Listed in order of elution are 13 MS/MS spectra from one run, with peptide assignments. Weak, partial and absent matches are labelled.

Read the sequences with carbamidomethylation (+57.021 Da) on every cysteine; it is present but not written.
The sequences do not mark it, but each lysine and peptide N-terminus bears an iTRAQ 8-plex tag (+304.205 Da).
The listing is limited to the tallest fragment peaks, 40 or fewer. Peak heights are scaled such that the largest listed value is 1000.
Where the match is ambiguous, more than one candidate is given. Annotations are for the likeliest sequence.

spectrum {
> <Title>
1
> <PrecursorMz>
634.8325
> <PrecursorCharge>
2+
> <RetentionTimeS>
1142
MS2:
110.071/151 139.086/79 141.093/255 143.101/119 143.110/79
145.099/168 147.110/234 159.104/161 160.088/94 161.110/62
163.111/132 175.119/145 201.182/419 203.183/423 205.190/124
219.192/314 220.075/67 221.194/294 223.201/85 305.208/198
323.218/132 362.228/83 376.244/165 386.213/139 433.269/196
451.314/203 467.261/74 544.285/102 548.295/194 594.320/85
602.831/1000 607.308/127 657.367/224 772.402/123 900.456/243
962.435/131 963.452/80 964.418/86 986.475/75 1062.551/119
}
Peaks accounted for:
  175.12 y1+ +R
  433.27 b1+ +Q
  548.30 b2+ +D
  386.21 y4-CH4SO+
  544.29 y6-CH4SO+
  657.37 y7-CH4SO+
  602.83 p-CH4SO++
First choice: QDLGTAM[+15.9949]GR
Match probability: 75%
Competing matches: QDLTTCAR (confidence 10%)

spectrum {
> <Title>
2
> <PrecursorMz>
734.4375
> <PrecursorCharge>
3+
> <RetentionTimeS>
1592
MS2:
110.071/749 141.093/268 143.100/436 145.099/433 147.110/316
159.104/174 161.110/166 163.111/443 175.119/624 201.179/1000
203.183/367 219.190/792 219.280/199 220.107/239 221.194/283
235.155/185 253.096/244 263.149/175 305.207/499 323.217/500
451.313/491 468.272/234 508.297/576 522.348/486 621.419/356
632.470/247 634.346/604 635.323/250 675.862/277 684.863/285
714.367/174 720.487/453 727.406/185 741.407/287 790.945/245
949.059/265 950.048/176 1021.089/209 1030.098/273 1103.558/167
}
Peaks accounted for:
  451.31 y1+ +K
  522.35 y2+ +A
  621.42 y3+ +V
  720.49 y4+ +V
  468.27 b1+ +Y
  508.30 b3++ +KD
  634.35 b5++ +HD
  684.86 b6++ +T
  741.41 b7++ +I
  790.95 b8++ +V
  675.86 b6-H2O++
  110.07 imm(H)
First choice: YKDHDTIVVAK
Match probability: 99%
Competing matches: none close

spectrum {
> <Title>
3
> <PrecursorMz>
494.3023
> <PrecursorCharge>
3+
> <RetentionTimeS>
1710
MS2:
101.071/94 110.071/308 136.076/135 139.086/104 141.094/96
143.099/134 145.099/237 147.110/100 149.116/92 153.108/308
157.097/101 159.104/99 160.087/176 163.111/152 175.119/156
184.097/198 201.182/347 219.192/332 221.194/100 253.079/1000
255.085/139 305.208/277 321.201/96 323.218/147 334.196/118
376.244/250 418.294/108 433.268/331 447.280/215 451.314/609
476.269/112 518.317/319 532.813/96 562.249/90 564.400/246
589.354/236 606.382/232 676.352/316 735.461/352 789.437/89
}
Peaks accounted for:
  451.31 y1+ +K
  564.40 y2+ +L
  433.27 b1+ +Q
  676.35 b3+ +EN
  789.44 b4+ +L
  101.07 imm(Q)
  305.21 whole tag
First choice: QENLQLK
Match probability: 98%
Competing matches: none close

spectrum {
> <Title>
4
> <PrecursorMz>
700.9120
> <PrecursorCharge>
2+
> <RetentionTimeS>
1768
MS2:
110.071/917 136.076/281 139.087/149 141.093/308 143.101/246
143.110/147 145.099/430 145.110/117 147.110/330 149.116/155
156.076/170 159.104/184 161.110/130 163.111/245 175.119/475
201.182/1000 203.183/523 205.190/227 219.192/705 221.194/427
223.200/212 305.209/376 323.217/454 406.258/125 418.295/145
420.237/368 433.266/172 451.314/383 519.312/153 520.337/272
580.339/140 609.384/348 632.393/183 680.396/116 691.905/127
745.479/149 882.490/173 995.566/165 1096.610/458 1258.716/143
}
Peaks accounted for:
  175.12 y1+ +R
  609.38 y5+
  882.49 y8+ +ASD
  995.57 y9+ +L
  406.26 b1+ +T
  691.91 p-H2O++
  110.07 imm(H)
First choice: TLASDVHVVR
Match probability: 80%
Competing matches: none close

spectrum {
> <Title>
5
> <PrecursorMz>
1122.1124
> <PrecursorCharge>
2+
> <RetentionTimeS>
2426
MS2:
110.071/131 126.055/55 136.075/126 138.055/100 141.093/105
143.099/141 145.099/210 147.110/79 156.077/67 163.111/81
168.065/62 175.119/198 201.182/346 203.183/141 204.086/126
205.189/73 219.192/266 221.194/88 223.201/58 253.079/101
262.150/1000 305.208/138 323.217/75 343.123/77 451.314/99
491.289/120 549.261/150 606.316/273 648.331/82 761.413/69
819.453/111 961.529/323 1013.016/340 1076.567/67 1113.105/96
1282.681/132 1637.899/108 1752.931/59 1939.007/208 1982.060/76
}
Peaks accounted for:
  175.12 y1+ +R
  262.15 y2+ +S
  549.26 y5+ +TAD
  648.33 y6+ +V
  761.41 y7+ +L
  961.53 y9+ +SI
  1076.57 y10+ +D
  1637.90 y12+ +KE
  819.45 y12++
  1752.93 y13+ +D
  491.29 b1+ +W
  606.32 b2+ +D
  1282.68 b5+ +KED
  1982.06 b12+
  1113.11 p-H2O++
First choice: WDKEDSILVTADSR
Match probability: 99%
Competing matches: none close

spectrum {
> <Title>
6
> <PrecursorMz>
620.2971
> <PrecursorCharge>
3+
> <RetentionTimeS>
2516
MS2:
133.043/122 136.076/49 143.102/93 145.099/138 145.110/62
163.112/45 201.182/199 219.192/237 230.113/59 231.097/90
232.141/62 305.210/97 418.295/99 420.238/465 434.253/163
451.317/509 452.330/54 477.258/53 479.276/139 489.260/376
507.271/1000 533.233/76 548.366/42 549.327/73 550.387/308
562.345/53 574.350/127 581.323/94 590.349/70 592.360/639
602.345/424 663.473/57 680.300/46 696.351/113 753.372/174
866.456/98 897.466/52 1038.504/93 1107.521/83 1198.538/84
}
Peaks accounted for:
  232.14 y2+ +GR
  533.23 y5+ +GED
  680.30 y6+ +F
  418.30 b1+ +L
  133.04 imm(C(cam))
  305.21 whole tag
First choice: LMLDCNQFGEDGR
Match probability: 90%
Competing matches: none close

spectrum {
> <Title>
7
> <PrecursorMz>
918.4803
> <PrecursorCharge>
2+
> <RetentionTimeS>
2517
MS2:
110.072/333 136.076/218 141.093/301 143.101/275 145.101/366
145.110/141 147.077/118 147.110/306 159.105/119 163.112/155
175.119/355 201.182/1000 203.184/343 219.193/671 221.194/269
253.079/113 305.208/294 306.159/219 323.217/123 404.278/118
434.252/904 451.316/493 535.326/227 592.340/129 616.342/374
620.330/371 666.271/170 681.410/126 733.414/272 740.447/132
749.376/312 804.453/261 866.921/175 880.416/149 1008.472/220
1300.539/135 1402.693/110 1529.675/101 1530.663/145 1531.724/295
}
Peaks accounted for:
  451.32 y1+ +K
  681.41 y3+ +TE
  1402.69 y8+
  434.25 b1+ +E
  620.33 b2+ +W
  749.38 b3+ +E
  880.42 b4+ +M
  1008.47 b5+ +Q
  592.34 a2+
First choice: EWEMQFTEK
Match probability: 99%
Competing matches: none close

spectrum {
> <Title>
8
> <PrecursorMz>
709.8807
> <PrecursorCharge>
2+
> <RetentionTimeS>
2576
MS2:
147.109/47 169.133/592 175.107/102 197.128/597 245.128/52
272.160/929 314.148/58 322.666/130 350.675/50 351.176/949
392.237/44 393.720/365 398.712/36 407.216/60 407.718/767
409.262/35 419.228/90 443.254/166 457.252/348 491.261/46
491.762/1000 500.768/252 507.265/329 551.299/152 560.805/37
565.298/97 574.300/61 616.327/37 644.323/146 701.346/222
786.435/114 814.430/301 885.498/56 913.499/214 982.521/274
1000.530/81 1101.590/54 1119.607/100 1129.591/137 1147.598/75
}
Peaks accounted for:
  175.11 y2+ +VG
  272.16 y3+ +P
  419.23 y4+ +F
  392.24 b1+ +S
  507.27 b2+ +D
  644.32 b3+ +H
  701.35 b4+ +G
  814.43 b5+ +L
  407.72 b5++
  913.50 b6+ +V
  457.25 b6++
  1000.53 b7+ +S
  500.77 b7++
  1147.60 b8+ +F
  574.30 b8++
  398.71 b5-H2O++
  982.52 b7-H2O+
  491.76 b7-H2O++
  1129.59 b8-H2O+
  565.30 b8-H2O++
  616.33 a3+
  786.44 a5+
  885.50 a6+
  1119.61 a8+
  169.13 internal PV-CO
  197.13 internal PV
  245.13 internal FP
First choice: SDHGLVSFPVG
Match probability: 99%
Competing matches: none close

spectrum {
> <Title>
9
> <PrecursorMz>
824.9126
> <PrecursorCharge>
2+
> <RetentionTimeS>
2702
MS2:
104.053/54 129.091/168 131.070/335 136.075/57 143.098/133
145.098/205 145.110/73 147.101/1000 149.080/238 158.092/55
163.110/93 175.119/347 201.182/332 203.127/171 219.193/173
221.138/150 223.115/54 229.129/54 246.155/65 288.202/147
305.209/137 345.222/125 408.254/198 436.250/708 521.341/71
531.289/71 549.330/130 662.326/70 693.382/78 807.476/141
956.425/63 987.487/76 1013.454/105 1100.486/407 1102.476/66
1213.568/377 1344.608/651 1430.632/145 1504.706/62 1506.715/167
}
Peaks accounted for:
  175.12 y1+ +R
  246.16 y2+ +A
  345.22 y3+ +V
  531.29 y5+ +GE
  662.33 y6+ +M
  956.43 y8+ +MY
  1013.45 y9+ +G
  1100.49 y10+ +S
  1213.57 y11+ +I
  436.25 b1+ +M
  549.33 b2+ +I
  693.38 b4+ +SG
  987.49 b6+ +MY
  158.09 y1-NH3+
  229.13 y2-NH3+
  408.25 a1+
  521.34 a2+
  104.05 imm(M)
  136.08 imm(Y)
  305.21 whole tag
First choice: MISGMYMGEVAR
Match probability: 99%
Competing matches: none close

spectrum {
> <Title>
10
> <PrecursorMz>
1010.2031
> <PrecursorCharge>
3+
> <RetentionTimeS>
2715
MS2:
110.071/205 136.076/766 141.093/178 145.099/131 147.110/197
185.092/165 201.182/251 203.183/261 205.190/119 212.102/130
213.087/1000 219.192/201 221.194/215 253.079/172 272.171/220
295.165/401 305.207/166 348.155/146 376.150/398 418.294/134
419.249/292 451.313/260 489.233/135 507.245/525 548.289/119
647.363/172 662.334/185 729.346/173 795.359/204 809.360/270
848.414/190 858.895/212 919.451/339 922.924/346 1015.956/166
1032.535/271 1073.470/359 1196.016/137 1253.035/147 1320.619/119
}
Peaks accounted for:
  451.31 y1+ +K
  419.25 b1+ +N
  647.36 b3+ +LD
First choice: NLDFSFDEESVTQDVKDK
Match probability: 60%
Competing matches: none close

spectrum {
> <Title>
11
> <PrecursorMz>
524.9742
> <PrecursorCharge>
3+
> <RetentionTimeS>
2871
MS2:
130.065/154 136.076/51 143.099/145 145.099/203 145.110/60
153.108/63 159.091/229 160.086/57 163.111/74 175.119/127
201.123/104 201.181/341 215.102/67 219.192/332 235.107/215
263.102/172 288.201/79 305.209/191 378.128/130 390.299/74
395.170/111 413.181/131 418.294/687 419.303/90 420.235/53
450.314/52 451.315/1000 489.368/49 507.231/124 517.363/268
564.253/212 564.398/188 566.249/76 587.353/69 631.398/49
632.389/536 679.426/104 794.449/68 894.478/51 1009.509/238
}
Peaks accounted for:
  451.32 y1+ +K
  564.40 y2+ +L
  679.43 y3+ +D
  794.45 y4+ +D
  418.29 b1+ +L
  517.36 b2+ +V
  632.39 b3+ +D
  894.48 b5+ +FD
  1009.51 b6+ +D
  390.30 a1+
  489.37 a2+
  215.10 internal VD
  235.11 internal DF-CO
  263.10 internal DF
  378.13 internal DFD
  305.21 whole tag
First choice: LVDFDDLK
Match probability: 99%
Competing matches: none close

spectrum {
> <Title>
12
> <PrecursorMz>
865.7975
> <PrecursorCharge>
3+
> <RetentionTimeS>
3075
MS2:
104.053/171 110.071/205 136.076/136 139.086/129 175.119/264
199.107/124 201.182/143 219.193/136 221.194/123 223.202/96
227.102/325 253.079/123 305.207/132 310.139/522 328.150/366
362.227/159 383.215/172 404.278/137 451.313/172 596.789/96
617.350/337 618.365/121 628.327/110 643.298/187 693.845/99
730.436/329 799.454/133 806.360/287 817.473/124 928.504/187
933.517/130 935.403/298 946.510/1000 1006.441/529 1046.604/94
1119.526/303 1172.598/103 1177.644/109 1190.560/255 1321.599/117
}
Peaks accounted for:
  451.31 y1+ +K
  596.79 y8++
  404.28 b1+ +V
  618.37 b3+ +VD
  933.52 b6+ +ISD
  1046.60 b7+ +I
  1177.64 b8+ +M
  104.05 imm(M)
  110.07 imm(H)
First choice: VVDISDIMIIHEGSSDEK
Match probability: 90%
Competing matches: none close

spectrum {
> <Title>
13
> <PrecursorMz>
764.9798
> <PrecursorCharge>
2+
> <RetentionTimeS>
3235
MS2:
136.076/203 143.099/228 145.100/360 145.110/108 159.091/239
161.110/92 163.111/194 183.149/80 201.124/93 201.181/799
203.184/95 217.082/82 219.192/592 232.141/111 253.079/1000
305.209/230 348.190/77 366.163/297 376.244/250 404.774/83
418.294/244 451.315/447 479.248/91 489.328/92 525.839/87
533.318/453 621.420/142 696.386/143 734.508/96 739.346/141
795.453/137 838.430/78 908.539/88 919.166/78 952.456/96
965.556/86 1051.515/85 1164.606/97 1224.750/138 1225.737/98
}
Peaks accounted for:
  451.32 y1+ +K
  621.42 y3+ +GL
  734.51 y4+ +L
  418.29 b1+ +L
  533.32 b2+ +D
  696.39 b3+ +Y
  795.45 b4+ +V
  908.54 b5+ +L
  965.56 b6+ +G
  136.08 imm(Y)
  305.21 whole tag
First choice: LDYVLGLK
Match probability: 99%
Competing matches: none close

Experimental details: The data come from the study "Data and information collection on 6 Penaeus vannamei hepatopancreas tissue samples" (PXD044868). The material is from Penaeus vannamei. Shrimp (Penaeus vannamei) were injected with dsRNA against interferon regulatory factor (PvIRF) or control EGFP dsRNA, then infected with white spot syndrome virus 12 h later. Hepatopancreas was collected 12 h after infection, pooled into three subgroups per group, and profiled by iTRAQ quantitative proteomics. Sample conditions: material: hepatopancreas; treatment: white spot syndrome virus infection; time: 12 h post infection. Protease used: trypsin. Analysis was carried out on Q Exactive HF.